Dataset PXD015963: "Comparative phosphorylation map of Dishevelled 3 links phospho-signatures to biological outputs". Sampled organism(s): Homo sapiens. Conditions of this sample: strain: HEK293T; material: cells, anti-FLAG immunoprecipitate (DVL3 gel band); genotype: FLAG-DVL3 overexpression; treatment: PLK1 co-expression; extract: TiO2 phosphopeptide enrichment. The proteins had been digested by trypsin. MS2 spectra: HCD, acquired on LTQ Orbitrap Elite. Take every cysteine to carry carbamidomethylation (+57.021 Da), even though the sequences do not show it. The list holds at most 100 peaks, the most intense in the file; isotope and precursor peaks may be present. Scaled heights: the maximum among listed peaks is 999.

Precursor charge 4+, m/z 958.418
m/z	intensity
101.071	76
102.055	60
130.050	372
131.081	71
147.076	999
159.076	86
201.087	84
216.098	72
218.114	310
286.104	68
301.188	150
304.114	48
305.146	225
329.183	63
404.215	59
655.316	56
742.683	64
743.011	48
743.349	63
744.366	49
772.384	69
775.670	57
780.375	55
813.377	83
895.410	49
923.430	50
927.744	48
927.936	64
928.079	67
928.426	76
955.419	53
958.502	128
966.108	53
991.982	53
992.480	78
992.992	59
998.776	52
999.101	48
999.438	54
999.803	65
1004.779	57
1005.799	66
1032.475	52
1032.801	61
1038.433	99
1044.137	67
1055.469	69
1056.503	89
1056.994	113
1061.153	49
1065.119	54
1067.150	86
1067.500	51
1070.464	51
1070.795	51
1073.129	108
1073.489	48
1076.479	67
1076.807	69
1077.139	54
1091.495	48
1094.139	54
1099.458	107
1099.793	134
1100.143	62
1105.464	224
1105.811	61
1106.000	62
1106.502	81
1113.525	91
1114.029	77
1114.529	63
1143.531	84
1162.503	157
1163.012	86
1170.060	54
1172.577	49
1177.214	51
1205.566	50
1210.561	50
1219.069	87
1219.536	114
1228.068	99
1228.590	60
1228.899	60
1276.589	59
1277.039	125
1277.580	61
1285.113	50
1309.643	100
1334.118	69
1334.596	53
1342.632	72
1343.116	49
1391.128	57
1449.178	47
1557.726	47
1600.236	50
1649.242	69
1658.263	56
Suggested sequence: TGGIGDSRPPSFHPHAGGGS(+79.97)QENLDNDTETDSLVSAQ
Estimated confidence: 0.99
Other possibilities: -
Chemical formula: C154H237N48O65P
Calculated mass: 3829.6453 Da
Share of listed intensity explained: 49%
From protein: Segment polarity protein dishevelled homolog DVL-3 (DVL3, Q92997)
Organism: Homo sapiens
Order not fixed by the main ion series: T1-G2, G5-R8, P9-F12, P14-H15, A16-E22, L24-D27, T28-L33
Explained peaks: 101.071 -> immonium Q, 102.055 -> immonium E, 130.050 -> y1-NH3+, 131.081 -> a2+, 147.076 -> y1+, 159.076 -> b2+, 201.087 -> y2-NH3+, 216.098 -> b3+, 218.114 -> y2+, 286.104 -> TDS-H2O internal, 301.188 -> a4+, 304.114 -> TDS internal, 305.146 -> y3+, 329.183 -> b4+, 404.215 -> y4+, 655.316 -> b13++, 744.366 -> b8+, 772.384 -> b15++, 927.744 -> b27+++, 927.936 -> b20-H3PO4++, 928.079 -> b27+++ iso1, 991.982 -> b21-H3PO4++, 992.480 -> b21-H3PO4++ iso1, 1032.475 -> y10-H2O+, 1056.503 -> b22-H3PO4++, 1105.464 -> b22++, 1113.525 -> b23-H3PO4++, 1114.029 -> b23-H3PO4++ iso1, 1114.529 -> b23-H3PO4++ iso2, 1162.503 -> b23++, 1163.012 -> b23++ iso1, 1170.060 -> b24-H3PO4++, 1172.577 -> b12+, 1309.643 -> b13+